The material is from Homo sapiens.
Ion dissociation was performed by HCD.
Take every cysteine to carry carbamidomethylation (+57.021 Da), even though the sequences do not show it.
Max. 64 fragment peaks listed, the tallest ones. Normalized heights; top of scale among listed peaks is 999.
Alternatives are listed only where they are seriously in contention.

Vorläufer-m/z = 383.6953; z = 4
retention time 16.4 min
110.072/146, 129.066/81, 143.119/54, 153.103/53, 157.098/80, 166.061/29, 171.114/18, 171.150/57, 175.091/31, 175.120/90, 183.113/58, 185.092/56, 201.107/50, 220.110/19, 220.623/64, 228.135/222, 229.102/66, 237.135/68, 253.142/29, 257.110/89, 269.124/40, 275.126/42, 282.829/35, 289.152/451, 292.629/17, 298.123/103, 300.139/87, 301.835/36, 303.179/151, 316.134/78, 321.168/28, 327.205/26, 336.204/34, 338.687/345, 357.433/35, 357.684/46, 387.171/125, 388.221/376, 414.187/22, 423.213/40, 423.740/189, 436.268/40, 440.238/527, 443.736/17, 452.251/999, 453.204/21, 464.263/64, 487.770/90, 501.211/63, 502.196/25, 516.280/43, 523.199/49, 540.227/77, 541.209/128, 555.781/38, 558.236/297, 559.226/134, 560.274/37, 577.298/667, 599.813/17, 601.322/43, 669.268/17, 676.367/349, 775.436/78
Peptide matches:
1. SPMANGAGAVVHHQR 98%
Mods: none
Molecular formula: C63H102N24O19S
Precursor mass error: +3.1 ppm
Share of listed intensity explained: 87%
Backbone bonds with an ion: 13 of 14
From protein: Epsin-3 (EPN3, Q9H201)
Peak labels:
y1+ 175.120
y2+ 303.179
y3+ 440.238
y3++ 220.623
y4+ 577.298
y4++ 289.152
y5+ 676.367
y5++ 338.687
y6+ 775.436
y6++ 388.221
y7++ 423.740
y7+++ 282.829
y8++ 452.251
y8+++ 301.835
y9++ 487.770
y10++ 516.280
b2+ 185.092
b3+ 316.134
b4+ 387.171
b5+ 501.211
b6+ 558.236
y3-NH3+ 423.213
y4-NH3+ 560.274
y8-NH3++ 443.736
b3-H2O+ 298.123
b6-H2O+ 540.227
b6-NH3+ 541.209
b8-NH3+ 669.268
a2+ 157.098
internal-GA 129.066
internal-AV-CO 143.119
internal-AV 171.114
internal-PM-CO 201.107
internal-GAV 228.135
internal-PM 229.102
internal-VH 237.135
internal-HH 275.126
internal-PMA 300.139
internal-GAVV 327.205
internal-VVH 336.204
imm(H) 110.072